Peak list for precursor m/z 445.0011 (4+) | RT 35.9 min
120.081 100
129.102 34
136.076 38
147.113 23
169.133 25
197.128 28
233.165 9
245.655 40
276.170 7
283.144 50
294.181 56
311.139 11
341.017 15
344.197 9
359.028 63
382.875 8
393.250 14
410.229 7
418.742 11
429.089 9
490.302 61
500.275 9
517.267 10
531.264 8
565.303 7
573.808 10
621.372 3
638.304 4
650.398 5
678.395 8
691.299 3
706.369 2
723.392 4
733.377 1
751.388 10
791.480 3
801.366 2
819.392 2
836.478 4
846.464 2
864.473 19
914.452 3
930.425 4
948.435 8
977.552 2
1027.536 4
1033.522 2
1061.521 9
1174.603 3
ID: FYWGHKEILIPVFK - 99%
Modifications: none
Molecular formula: C91H129N19O18
Intensity explained: 66%
Bond coverage: 10 of 13
Protein match: ATP-citrate synthase (ACLY, P53396)
Location: 541-554
Species: Homo sapiens
Residues the ladder does not order: F1-Y2, W3-H5
Ion assignments: 120.08: imm(F) | 490.30: y4 | 294.18: y2 | 283.14: a2 | 245.66: y4²⁺ | 136.08: imm(Y) | 129.10: y1-H2O | 197.13: y3²⁺ | 147.11: y1 | 393.25: y3 | 311.14: b2 | 1061.52: b8 | 344.20: internal PVF | 531.26: b8²⁺ | 948.44: b7 | 276.17: y2-H2O | 930.43: b7-H2O | 1174.60: b9 | 691.30: b5 | 1033.52: a8 | 819.39: b6

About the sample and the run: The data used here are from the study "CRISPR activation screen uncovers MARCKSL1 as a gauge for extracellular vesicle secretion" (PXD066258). In terms of species, the sample is from Homo sapiens. Protein digestion was performed with trypsin. Spectra were acquired by HCD fragmentation.